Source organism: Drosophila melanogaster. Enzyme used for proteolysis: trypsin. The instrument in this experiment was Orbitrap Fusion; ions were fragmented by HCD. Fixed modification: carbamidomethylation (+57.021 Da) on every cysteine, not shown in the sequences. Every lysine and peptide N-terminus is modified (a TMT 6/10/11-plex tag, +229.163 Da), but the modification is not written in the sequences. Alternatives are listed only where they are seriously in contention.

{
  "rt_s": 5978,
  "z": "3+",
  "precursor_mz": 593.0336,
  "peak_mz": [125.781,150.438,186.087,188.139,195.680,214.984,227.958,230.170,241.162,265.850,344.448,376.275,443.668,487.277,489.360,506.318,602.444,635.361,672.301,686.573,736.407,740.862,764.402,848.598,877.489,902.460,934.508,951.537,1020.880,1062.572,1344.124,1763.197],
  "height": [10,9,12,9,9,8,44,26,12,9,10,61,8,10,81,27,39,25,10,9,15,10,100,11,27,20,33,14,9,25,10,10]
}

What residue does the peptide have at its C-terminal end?
Residue: lysine (K).

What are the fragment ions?
376.275 y1 +K
489.360 y2 +I
602.444 y3 +L
506.318 b2 +YI
635.361 b3 +E
764.402 b4 +E
877.489 b5 +L
934.508 b6 +G
1062.572 b7 +Q
736.407 a4
186.087 GQ internal
230.170 tag ion

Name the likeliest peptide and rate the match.
YIEELGQLLIK - firm, 99%

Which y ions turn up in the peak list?
y1, y2 and y3.

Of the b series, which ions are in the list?
b2, b3, b4, b5, b6 and b7.

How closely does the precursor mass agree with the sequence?
Compared with the calculated m/z (593.0340), the error amounts to -0.7 ppm.

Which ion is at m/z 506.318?
The peak at m/z 506.318 is the ion b2, which here means the first 2 residues (YI), charge 1+.